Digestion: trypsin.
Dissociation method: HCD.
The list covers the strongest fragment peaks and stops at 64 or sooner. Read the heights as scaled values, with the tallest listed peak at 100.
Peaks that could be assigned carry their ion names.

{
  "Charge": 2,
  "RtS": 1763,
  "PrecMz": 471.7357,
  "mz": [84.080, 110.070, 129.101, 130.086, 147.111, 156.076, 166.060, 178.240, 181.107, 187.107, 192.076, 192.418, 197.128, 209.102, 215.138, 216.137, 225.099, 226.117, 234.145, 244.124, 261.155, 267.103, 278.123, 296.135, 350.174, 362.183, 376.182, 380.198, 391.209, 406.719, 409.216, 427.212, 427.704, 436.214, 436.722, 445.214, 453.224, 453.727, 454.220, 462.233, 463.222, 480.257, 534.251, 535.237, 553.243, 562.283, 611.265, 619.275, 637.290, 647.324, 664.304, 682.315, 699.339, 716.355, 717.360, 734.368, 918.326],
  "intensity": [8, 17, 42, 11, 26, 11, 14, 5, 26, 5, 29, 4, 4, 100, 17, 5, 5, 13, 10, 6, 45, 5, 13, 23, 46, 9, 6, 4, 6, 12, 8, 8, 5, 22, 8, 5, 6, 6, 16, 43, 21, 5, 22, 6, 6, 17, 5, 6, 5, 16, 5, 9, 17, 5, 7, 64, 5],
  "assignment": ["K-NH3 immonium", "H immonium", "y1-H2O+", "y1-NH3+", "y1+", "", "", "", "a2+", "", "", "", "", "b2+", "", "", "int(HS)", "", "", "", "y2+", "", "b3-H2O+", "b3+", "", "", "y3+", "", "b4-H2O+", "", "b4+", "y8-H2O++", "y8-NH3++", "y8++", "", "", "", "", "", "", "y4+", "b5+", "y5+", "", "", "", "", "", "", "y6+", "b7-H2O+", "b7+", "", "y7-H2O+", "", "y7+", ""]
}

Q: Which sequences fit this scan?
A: AHSIASDNK
Confidence: 0.99

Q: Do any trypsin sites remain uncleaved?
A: None.